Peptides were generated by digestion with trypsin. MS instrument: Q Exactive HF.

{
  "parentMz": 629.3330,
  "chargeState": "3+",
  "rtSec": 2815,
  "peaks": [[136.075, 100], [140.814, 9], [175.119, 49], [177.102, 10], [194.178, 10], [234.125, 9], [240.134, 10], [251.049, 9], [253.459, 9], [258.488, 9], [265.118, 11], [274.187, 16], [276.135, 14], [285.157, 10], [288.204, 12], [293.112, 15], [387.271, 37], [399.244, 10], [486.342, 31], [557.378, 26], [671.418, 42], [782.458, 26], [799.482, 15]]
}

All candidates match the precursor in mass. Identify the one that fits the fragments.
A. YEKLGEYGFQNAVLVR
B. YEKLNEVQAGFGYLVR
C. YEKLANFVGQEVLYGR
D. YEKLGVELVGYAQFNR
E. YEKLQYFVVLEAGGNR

Chosen: A (YEKLGEYGFQNAVLVR). b and y ion matches: 8 for A, 4 for B, 2 for C, 2 for D and 2 for E.

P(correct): 99%
Annotated peaks: 136.075 is imm Y, 175.119 is y1, 265.118 is a2, 274.187 is y2, 276.135 is int(FQ), 285.157 is int(NAV), 293.112 is b2, 387.271 is y3, 486.342 is y4, 557.378 is y5, 671.418 is y6, 782.458 is y7-NH3, 799.482 is y7